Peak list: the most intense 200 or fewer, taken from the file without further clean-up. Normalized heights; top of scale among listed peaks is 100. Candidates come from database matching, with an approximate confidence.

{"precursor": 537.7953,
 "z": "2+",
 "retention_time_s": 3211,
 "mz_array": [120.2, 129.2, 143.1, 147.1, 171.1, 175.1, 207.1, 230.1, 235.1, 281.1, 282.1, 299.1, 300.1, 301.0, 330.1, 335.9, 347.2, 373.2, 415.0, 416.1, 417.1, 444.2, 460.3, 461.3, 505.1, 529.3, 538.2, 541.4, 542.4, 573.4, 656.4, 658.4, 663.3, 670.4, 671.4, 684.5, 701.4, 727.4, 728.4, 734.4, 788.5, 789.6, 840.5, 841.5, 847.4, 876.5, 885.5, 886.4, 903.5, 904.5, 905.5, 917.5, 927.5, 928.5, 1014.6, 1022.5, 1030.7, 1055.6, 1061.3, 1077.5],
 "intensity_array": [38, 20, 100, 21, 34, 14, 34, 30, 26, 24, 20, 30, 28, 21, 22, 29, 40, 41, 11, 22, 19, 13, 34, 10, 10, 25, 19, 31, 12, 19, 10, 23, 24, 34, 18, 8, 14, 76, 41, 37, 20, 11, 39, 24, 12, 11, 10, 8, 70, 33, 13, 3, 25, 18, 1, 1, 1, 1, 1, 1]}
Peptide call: FSLGPLSPEK - firm, 99%
Modifications: none
Elemental formula: C50H79N11O15
Calculated mass: 1073.5757 Da
Mass error: +0.3 ppm
Bond coverage: 8 of 9
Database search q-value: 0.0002
Stretches of unproven order: P8-E9
Annotated peaks: 147.1 -> y1 | 373.2 -> y3 | 460.3 -> y4 | 573.4 -> y5 | 670.4 -> y6 | 335.9 -> y6++ | 727.4 -> y7 | 840.5 -> y8 | 927.5 -> y9 | 235.1 -> b2 | 928.5 -> b9 | 129.2 -> y1-H2O | 330.1 -> b3-H2O | 684.5 -> b7-H2O | 207.1 -> a2 | 461.3 -> y4 isotope | 671.4 -> y6 isotope | 728.4 -> y7 isotope | 841.5 -> y8 isotope

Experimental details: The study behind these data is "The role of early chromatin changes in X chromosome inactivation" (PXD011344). This one is from Mus musculus. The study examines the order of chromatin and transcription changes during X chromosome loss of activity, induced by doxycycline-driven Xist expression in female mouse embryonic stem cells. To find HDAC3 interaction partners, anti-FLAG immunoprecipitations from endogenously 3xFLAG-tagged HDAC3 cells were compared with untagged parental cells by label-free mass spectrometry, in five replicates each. The sample: strain: TX1072 female embryonic stem cell line or derived clone; material: embryonic stem cell nuclear extract; extract: anti-FLAG immunoprecipitation, on-bead digest. enzyme=trypsin. The instrument was Orbitrap Fusion, and the fragmentation method was HCD. Expect fragment mass errors of up to 0.5 m/z.